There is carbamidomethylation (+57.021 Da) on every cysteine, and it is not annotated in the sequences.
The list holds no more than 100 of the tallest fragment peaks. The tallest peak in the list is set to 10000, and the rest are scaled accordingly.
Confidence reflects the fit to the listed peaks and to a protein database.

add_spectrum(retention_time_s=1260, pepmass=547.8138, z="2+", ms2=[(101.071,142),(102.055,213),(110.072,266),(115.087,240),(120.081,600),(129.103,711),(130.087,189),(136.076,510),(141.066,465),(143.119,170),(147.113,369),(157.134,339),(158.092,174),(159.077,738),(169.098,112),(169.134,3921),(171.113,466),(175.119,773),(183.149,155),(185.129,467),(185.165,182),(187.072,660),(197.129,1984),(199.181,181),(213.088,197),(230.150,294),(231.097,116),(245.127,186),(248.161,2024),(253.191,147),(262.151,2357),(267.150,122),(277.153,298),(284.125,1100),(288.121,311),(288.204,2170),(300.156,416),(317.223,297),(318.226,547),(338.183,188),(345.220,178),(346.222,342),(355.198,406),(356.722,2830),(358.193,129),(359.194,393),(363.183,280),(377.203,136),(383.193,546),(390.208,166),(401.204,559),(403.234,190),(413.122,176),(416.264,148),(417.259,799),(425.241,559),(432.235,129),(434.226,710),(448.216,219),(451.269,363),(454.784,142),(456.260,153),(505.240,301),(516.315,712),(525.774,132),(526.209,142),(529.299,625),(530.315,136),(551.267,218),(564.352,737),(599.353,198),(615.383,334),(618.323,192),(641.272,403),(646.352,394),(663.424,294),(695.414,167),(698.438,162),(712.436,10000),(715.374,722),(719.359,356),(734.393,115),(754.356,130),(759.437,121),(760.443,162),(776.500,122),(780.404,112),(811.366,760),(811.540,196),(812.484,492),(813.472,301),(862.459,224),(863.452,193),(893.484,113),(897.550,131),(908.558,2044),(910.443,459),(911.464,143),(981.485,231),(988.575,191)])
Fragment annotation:
  175.12 y1
  288.20 y2
  403.23 y3
  516.32 y4
  615.38 y5
  712.44 y6
  356.72 y6(2+)
  908.56 y8
  454.78 y8(2+)
  187.07 b2
  284.13 b3
  383.19 b4
  158.09 y1-NH3
  695.41 y6-NH3
  159.08 a2
  355.20 a4
  425.24 internal PVID
  102.06 immonium E
Suggested sequence: GEPVPVIDLR
Confidence: very strong, 99%
Modifications: none
Elemental formula: C49H83N13O15
Theoretical neutral mass: 1093.6132 Da
Share of listed intensity explained: 42%
Cleavages seen: 8 of 9
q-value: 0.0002
Protein: Chemotaxis protein CheV (VC_2006, Q9KQJ2)
Position in protein: 67-76
Organism: Vibrio cholerae
Order taken from the database: G1-E2
Apparently also in the isolation window: LAVGLYDGMR (2+), giving b2 185.13, y3 363.18, y5 641.27, y6 754.36, y8 910.44, y9 981.49

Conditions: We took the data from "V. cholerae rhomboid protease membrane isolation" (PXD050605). Species of origin: Vibrio cholerae O1 biovar El Tor str. N16961. Cells lysed by French Press, membranes pelleted by ultracentrifugation, SDS-PAGE gel cut into 10 bands, in-gel trypsin digestion, nanoLC-MS/MS on Orbitrap Fusion Lumos, data-dependent acquisition. Sample details: strain: N16961; material: membrane fraction; fraction: gel band 10. Proteins were subjected to digestion with trypsin. Acquisition was done on Orbitrap Fusion Lumos.